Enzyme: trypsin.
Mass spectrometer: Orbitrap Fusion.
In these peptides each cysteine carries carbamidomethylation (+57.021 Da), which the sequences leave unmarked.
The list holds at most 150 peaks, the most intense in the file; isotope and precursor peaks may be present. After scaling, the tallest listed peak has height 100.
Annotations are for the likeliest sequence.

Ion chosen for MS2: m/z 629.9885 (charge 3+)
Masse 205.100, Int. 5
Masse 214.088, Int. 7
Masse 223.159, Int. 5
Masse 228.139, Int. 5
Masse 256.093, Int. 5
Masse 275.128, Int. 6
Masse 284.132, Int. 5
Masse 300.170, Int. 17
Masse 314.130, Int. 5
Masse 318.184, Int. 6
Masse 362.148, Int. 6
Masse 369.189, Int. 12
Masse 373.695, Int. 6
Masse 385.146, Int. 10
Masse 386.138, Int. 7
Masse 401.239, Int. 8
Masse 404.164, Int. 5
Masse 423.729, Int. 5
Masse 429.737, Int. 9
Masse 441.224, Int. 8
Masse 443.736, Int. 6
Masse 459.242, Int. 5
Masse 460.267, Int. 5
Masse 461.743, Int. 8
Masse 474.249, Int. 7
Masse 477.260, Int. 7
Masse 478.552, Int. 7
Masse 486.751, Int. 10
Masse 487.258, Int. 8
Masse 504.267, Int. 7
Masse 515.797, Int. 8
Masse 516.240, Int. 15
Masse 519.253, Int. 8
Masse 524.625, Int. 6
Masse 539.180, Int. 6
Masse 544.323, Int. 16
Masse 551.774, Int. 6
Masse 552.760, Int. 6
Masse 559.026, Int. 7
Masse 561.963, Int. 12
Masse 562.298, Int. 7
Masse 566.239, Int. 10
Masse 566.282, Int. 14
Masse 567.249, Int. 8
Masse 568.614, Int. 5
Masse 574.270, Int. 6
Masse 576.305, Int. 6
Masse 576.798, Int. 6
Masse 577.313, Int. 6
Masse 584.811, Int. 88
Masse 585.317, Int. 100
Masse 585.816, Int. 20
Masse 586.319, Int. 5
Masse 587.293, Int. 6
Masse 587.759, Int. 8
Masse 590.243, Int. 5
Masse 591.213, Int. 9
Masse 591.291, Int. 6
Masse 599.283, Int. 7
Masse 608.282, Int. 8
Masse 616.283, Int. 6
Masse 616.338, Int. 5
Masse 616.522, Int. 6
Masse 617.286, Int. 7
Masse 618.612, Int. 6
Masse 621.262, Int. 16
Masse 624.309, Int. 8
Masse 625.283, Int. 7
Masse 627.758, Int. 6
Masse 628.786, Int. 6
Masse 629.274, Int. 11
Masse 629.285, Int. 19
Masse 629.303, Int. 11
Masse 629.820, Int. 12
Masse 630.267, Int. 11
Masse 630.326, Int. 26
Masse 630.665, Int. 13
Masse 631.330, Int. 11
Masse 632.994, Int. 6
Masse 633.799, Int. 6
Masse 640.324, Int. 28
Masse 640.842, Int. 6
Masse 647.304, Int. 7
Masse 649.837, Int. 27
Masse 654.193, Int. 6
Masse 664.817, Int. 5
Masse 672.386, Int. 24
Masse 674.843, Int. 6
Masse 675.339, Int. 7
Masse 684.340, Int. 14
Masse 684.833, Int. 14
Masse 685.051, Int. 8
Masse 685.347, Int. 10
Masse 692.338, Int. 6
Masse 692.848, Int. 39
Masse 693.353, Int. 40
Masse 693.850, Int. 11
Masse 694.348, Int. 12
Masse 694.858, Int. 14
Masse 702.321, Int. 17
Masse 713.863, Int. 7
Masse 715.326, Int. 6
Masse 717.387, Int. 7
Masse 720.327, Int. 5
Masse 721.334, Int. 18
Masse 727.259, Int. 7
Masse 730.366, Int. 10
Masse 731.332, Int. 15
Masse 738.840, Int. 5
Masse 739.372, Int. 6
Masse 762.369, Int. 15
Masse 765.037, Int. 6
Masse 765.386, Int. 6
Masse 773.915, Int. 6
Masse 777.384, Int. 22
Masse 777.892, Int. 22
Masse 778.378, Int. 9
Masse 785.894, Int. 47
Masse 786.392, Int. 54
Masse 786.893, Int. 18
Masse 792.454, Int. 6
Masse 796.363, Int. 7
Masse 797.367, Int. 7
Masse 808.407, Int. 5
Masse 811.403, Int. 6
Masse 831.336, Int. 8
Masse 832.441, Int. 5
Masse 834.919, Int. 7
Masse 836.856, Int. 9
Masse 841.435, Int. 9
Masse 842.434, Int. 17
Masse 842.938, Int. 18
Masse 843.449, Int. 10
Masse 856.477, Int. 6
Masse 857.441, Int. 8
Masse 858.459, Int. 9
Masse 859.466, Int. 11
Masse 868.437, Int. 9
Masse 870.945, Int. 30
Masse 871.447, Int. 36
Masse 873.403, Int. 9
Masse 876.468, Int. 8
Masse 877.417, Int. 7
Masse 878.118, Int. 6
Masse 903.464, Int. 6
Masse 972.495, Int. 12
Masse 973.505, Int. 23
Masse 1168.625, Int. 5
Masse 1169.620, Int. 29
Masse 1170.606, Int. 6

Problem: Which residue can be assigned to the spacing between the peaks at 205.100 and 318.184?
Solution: The observed gap, 113.084, agrees with the residue mass of leucine or isoleucine (L/I), 113.084.

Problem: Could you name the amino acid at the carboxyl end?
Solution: Lysine [K].

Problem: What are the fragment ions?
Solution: y4 544.323, y5 +Q 672.386, y6 +W 858.459, y6 2+ 429.737, y7 +N 972.495, y7 2+ 486.751, y9 +PV 1168.625, y9 2+ 584.811, y11 2+ +SE 692.848, y12 2+ +W 785.894, y13 2+ +L 842.434, y14 2+ +G 870.945, b2 +FG 205.100, b3 +L 318.184, b4 +W 504.267, b5 +S 591.291, b6 +E 720.327, y6-NH3 841.435, y9-NH3 2+ 576.305, y10-H2O 2+ 640.324, y11-NH3 2+ 684.340, y12-NH3 2+ 777.384, b3-H2O 300.170, b6-H2O 702.321, a6 692.338, precursor-NH3 3+ 624.309, internal PVNWQH 762.369, y9 2+ isotope 585.317, y9 2+ 2nd isotope 585.816, y9 2+ 3rd isotope 586.319, y11 2+ isotope 693.353, y11 2+ 2nd isotope 693.850, y11 2+ 3rd isotope 694.348, y12-NH3 2+ isotope 777.892, y12 2+ isotope 786.392, y12 2+ 2nd isotope 786.893, y13 2+ isotope 842.938, y14 2+ isotope 871.447

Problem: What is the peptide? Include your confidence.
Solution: FGLWSEPVNWQHIFK 99%

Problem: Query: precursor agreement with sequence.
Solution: Taking 629.9895 as the calculated m/z, the error equals -1.7 ppm.

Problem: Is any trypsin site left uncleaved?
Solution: None were missed.

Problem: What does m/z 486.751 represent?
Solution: What appears at m/z 486.751 is y7 2+, namely the last 7 residues (NWQHIFK), charge 2+.